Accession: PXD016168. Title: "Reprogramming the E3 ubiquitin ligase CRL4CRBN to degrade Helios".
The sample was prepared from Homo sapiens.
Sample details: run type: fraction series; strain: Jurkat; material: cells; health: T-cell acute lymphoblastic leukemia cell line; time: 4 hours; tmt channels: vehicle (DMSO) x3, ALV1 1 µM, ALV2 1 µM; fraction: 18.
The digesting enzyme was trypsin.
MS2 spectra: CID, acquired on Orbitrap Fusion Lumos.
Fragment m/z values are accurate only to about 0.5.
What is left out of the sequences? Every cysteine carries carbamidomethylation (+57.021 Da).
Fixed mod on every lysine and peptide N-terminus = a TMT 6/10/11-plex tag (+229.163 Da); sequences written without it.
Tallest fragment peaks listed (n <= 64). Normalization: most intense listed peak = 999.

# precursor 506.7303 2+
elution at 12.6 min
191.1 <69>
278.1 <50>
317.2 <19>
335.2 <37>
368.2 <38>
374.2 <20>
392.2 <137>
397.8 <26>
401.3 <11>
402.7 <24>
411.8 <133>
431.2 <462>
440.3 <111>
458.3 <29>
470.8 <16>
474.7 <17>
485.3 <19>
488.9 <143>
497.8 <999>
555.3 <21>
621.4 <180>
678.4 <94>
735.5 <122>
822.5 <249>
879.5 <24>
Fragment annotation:
  191.1 y2 +GD
  278.1 y3 +S
  335.2 y4 +G
  392.2 y5 +G
  555.3 y6 +Y
  401.3 b3 +GGG
  458.3 b4 +G
  621.4 b5 +Y
  678.4 b6 +G
  735.5 b7 +G
  822.5 b8 +S
  879.5 b9 +G
  317.2 y4-H2O
  374.2 y5-H2O
  440.3 b4-H2O
  497.8 prec-H2O^2
Candidates, best first:
1. GGGGYGGSGD, probability 0.99
Modifications: only the fixed ones | Molecular formula: C38[13C]4H62N11[15N]O17 | Theoretical neutral mass: 1011.4460 Da | Mass error: +0.0 ppm | Share of listed intensity explained: 71% | Bond coverage: 7 of 9 | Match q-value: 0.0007 | Order not shown by the fragments: G1-G3